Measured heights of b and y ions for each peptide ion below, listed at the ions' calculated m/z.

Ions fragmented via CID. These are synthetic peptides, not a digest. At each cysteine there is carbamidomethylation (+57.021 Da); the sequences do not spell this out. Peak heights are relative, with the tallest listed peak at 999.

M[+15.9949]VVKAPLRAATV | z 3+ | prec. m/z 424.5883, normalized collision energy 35
219.1339 130 y2
247.1111 43 b2
321.6858 33 b6 2+
346.1795 43 b3
364.2267 130 y7 2+
378.2278 33 b7 2+
399.7452 33 y8 2+
456.2784 65 b8 2+
463.7927 22 y9 2+
474.2745 11 b4
491.7970 22 b9 2+
513.3269 228 y10 2+
517.3093 33 y5
527.3155 217 b10 2+
545.3116 65 b5
562.8611 54 y11 2+
577.8394 999 b11 2+
630.3933 11 y6
727.4461 22 y7

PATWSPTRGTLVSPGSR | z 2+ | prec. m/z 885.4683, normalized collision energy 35
262.1510 17 y2
270.1448 83 b3
319.1725 33 y3
408.7323 17 y8 2+
416.2252 466 y4
449.2325 17 b8 2+
456.2242 83 b4
477.7432 33 b9 2+
503.2572 450 y5
515.2936 67 y10 2+
528.2671 33 b10 2+
543.2562 67 b5
565.8174 50 y11 2+
584.8091 50 b11 2+
602.3256 166 y6
614.3439 250 y12 2+
634.3433 83 b12 2+
640.3090 100 b6
657.8599 350 y13 2+
677.8593 50 b13 2+
715.4097 266 y7
741.3566 100 b7
750.8995 300 y14 2+
754.8964 100 b15 2+
798.4125 183 b16 2+
801.4233 266 y15 2+
816.4574 150 y8
836.9419 266 y16 2+
873.4789 999 y9
897.4577 183 b8
954.4792 83 b9
1029.5800 50 y10
1055.5269 100 b10
1130.6277 17 y11
1168.6110 383 b11
1227.6804 100 y12
1267.6793 799 b12
1314.7124 33 y13
1354.7114 799 b13
1451.7642 33 b14
1508.7856 50 b15
1595.8176 300 b16

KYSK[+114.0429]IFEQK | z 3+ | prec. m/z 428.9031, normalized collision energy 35
147.1128 30 y1
275.1714 70 y2
276.1448 190 y4 2+
292.1656 60 b2
311.1714 70 b4 2+
332.6869 70 y5 2+
367.7134 450 b5 2+
379.1976 110 b3
404.2140 420 y3
441.2476 110 b6 2+
453.7558 60 y6 2+
497.2718 80 y7 2+
505.7689 60 b7 2+
551.2824 999 y4
569.7982 100 b8 2+
578.8035 110 y8 2+
621.3355 100 b4
664.3665 120 y5
734.4196 80 b5

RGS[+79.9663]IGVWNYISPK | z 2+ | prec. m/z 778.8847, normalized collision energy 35
244.1656 180 y2
331.1976 310 y3
381.1282 20 b3
444.2816 60 y4
454.2372 20 y7 2+
475.7158 10 b8 2+
494.2123 10 b4
532.2822 10 y9 2+
551.2338 20 b5
557.2475 20 b9 2+
588.8242 10 y10 2+
607.3450 90 y5
650.3021 230 b6
657.3055 20 b11 2+
672.3234 30 y11 2+
700.8341 10 y12 2+
705.8319 10 b12 2+
721.3879 999 y6
836.3815 80 b7
907.4672 280 y7
950.4244 100 b8
1006.5356 60 y8
1063.5571 220 y9
1113.4877 100 b9
1176.6411 270 y10
1226.5718 380 b10
1313.6038 60 b11
1343.6395 80 y11
1410.6566 20 b12

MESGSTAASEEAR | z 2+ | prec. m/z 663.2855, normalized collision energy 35
246.1561 192 y2
261.0904 282 b2
348.1224 141 b3
367.1774 13 y7 2+
375.1987 179 y3
405.1439 26 b4
417.7012 38 y8 2+
461.2173 26 y9 2+
489.7280 13 y10 2+
492.1759 90 b5
504.2412 307 y4
533.2440 192 y11 2+
591.2733 730 y5
593.2236 102 b6
597.7653 141 y12 2+
733.3475 602 y7
735.2978 230 b8
822.3298 64 b9
834.3952 448 y8
921.4272 166 y9
951.3724 51 b10
978.4487 205 y10
1065.4807 999 y11
1080.4150 77 b11
1151.4521 64 b12
1194.5233 51 y12